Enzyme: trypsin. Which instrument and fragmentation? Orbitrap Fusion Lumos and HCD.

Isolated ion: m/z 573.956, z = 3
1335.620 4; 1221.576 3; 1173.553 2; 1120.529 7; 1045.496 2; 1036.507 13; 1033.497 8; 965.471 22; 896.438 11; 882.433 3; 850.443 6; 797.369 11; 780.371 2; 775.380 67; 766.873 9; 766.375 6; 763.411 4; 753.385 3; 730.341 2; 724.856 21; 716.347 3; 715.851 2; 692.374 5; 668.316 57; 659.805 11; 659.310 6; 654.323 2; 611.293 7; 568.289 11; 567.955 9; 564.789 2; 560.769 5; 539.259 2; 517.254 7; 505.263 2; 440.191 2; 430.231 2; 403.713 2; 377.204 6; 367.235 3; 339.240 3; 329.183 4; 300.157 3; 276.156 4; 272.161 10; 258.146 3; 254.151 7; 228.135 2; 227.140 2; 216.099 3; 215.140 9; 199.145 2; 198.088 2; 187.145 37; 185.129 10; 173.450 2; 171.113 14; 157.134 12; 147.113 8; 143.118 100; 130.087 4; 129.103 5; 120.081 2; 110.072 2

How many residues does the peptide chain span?
Length: 15 residues.

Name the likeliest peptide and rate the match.
1) GITINTSHVEYQTEK 0.99

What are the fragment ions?
- y1, 147.113
- y2, 276.156
- y3, 377.204
- y4, 505.263
- y6, 797.369
- y7, 896.438
- y8, 1033.497
- y8(2+), 517.254
- y9, 1120.529
- y9(2+), 560.769
- y10, 1221.576
- y10(2+), 611.293
- y11, 1335.620
- y12(2+), 724.856
- y13(2+), 775.380
- b2, 171.113
- b3, 272.161
- y1-H2O, 129.103
- y1-NH3, 130.087
- y2-H2O, 258.146
- y11-H2O(2+), 659.310
- y11-NH3(2+), 659.805
- y12-H2O(2+), 715.851
- y12-NH3(2+), 716.347
- y13-H2O(2+), 766.375
- y13-NH3(2+), 766.873
- b3-H2O, 254.151
- b4-H2O, 367.235
- b8-H2O(2+), 403.713
- a2, 143.118
- parent-H2O(3+), 567.955
- internal IT-CO, 187.145
- internal NT-H2O, 198.088
- internal IT, 215.140
- internal NT, 216.099
- internal IN, 228.135
- internal TIN, 329.183
- internal TINT, 430.231
- internal NTSH, 440.191
- imm H, 110.072
- parent-H2O(3+) isotope, 568.289

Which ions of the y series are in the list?
y1, y2, y3, y4, y6, y7, y8, y9, y10, y11, y12 and y13.

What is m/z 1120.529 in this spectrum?
The signal at m/z 1120.529 is annotated y9: the last 9 residues (SHVEYQTEK), charge 1+.

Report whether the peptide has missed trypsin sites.
No site was missed.